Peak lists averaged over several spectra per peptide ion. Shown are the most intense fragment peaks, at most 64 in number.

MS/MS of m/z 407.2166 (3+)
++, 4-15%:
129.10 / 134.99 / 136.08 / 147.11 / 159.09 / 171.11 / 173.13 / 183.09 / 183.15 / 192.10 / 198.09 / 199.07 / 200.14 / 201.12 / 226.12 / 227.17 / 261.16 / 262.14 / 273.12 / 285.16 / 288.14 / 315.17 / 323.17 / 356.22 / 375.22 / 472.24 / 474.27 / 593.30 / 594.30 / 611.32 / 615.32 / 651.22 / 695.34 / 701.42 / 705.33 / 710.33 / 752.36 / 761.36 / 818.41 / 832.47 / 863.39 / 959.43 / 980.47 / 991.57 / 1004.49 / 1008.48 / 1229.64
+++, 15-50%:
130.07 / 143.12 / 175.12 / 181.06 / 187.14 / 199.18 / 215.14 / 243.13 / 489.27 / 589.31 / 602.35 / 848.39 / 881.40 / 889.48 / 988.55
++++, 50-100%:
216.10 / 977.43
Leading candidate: SQVGM[Oxidation]VLNLDK - 0.99
Calculated mass: 1218.6278 Da
Ion assignments:
216.10  b2
602.35  y5
489.27  y4
199.07  b2-NH3
285.16  int QVG
701.42  y6
129.10  y1-H2O
262.14  y2
147.11  y1
375.22  y3
315.17  b3
472.24  y4-NH3
198.09  b2-H2O

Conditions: Material from Escherichia coli was analysed. The spectra were recorded with HCD fragmentation.